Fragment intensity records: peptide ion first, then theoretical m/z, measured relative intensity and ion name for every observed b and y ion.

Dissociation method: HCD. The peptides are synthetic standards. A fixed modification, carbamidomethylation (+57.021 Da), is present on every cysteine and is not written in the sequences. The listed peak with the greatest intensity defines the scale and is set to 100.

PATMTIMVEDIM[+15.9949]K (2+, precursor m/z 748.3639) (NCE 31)
147.113 59 y1
169.097 78 b2
270.145 100 b3
294.148 40 y2
401.185 12 b4
407.232 28 y3
502.233 26 b5
522.259 26 y4
615.317 22 b6
651.302 31 y5
750.370 47 y6
881.411 79 y7
974.469 8 b9
994.495 54 y8
1095.542 58 y9
1226.583 25 y10
1327.631 42 y11

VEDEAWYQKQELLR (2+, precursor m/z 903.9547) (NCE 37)
175.119 36 y1
229.118 33 b2
288.203 8 y2
344.145 32 b3
401.287 20 y3
473.188 13 b4
530.330 12 y4
544.225 7 b5
658.388 31 y5
786.483 40 y6
914.542 56 y7
1077.605 100 y8
1263.684 48 y9
1334.722 20 y10
1463.764 11 y11
1578.791 6 y12

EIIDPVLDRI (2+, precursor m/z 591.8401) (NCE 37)
132.102 1 y1
243.134 14 b2
288.203 12 y2
356.721 8 y6^2+
403.230 7 y3
516.314 19 y4
615.382 10 y5
712.435 100 y6
827.462 18 y7
940.546 12 y8

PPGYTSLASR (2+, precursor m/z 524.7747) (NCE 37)
175.119 21 y1
195.113 9 b2
252.134 7 b3
262.151 4 y2
333.188 8 y3
446.272 9 y4
476.248 65 y9^2+
533.304 29 y5
634.352 43 y6
787.398 4 b8
797.415 31 y7
854.437 89 y8
874.430 4 b9
951.489 100 y9

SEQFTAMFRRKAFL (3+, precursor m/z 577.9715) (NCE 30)
132.102 6 y1
217.082 21 b2
345.140 4 b3
570.329 5 y9^2+
620.853 22 y10^2+
694.387 62 y11^2+
758.416 100 y12^2+
822.938 4 y13^2+

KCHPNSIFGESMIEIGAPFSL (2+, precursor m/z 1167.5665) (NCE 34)
110.071 21 immonium H
132.102 10 y1
219.134 47 y2
289.133 9 b2
366.202 29 y3
426.192 29 b3
463.255 100 y4
534.292 7 y5
585.772 4 b10^2+
591.314 3 y6
629.288 12 b11^2+
637.287 6 b5
694.808 8 b12^2+
724.320 6 b6
751.350 5 b13^2+
837.404 10 b7
872.413 3 b15^2+
984.472 7 b8
1170.536 5 b10

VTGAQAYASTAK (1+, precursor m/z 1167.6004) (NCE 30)
218.150 12 y2
319.198 17 y3
329.182 24 b4
406.230 68 y4
457.241 24 b5
477.267 92 y5
528.278 49 b6
640.330 100 y6
691.341 39 b7
711.367 64 y7
762.378 45 b8
839.426 19 y8
967.484 29 y10
1021.495 14 b11
1068.532 17 y11

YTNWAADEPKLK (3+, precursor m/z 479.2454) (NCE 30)
147.113 16 y1
243.176 11 y4^2+
260.197 20 y2
265.118 32 b2
365.211 9 y6^2+
379.161 10 b3
388.292 6 y3
400.729 16 y7^2+
436.248 22 y8^2+
485.345 73 y4
529.287 24 y9^2+
565.241 2 b4
586.309 26 y10^2+
614.387 25 y5
636.278 2 b5
636.833 27 y11^2+
645.312 2 b11^2+
729.414 52 y6
800.451 87 y7
871.488 100 y8
1057.568 20 y9

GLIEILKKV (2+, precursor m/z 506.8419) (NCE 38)
118.086 9 y1
171.113 60 b2
246.181 100 y2
284.197 43 b3
300.726 3 y5^2+
365.247 6 y6^2+
374.276 89 y3
384.255 1 b7^2+
413.239 35 b4
421.789 22 y7^2+
478.331 2 y8^2+
487.360 45 y4
526.324 10 b5
600.444 51 y5
639.408 2 b6
729.487 72 y6
767.503 1 b7
842.571 24 y7
895.598 1 b8

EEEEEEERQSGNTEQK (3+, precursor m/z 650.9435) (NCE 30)
147.113 10 y1
259.092 51 b2
275.171 13 y2
388.135 8 b3
505.262 8 y4
524.263 22 y9^2+
588.784 45 y10^2+
619.305 6 y5
653.305 71 y11^2+
676.326 19 y6
717.826 100 y12^2+
763.358 13 y7
782.348 81 y13^2+
846.869 79 y14^2+
911.390 11 y15^2+

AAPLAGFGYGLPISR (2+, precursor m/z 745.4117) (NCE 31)
143.081 3 b2
175.119 7 y1
240.134 19 b3
262.151 7 y2
353.218 19 b4
375.235 1 y3
424.255 11 b5
472.288 49 y4
481.277 4 b6
505.277 1 y9^2+
533.788 1 y10^2+
569.306 1 y11^2+
585.372 7 y5
625.848 1 y12^2+
628.345 3 b7
642.393 27 y6
674.375 54 y13^2+
685.367 1 b8
709.893 2 y14^2+
805.457 17 y7
862.478 61 y8
905.452 1 b10
1009.547 29 y9
1018.536 1 b11
1066.568 100 y10
1137.605 89 y11
1250.689 18 y12
1347.742 9 y13

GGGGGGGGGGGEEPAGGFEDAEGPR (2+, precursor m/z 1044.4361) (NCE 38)
115.050 4 b2
172.072 7 b3
175.119 10 y1
229.093 12 b4
272.172 9 y2
286.115 13 b5
329.193 61 y3
343.136 9 b6
400.158 5 b7
457.179 4 b8
458.236 9 y4
514.200 3 b9
529.273 64 y5
571.222 2 b10
601.775 4 y12^2+
644.300 20 y6
757.286 3 b12
773.342 10 y7
920.411 7 y8
977.432 13 y9
1034.454 33 y10
1105.491 14 y11
1202.544 100 y12
1331.586 16 y13
1460.629 4 y14
1517.650 8 y15
1574.672 6 y16
1631.693 6 y17
1688.715 3 y18
1745.736 2 y19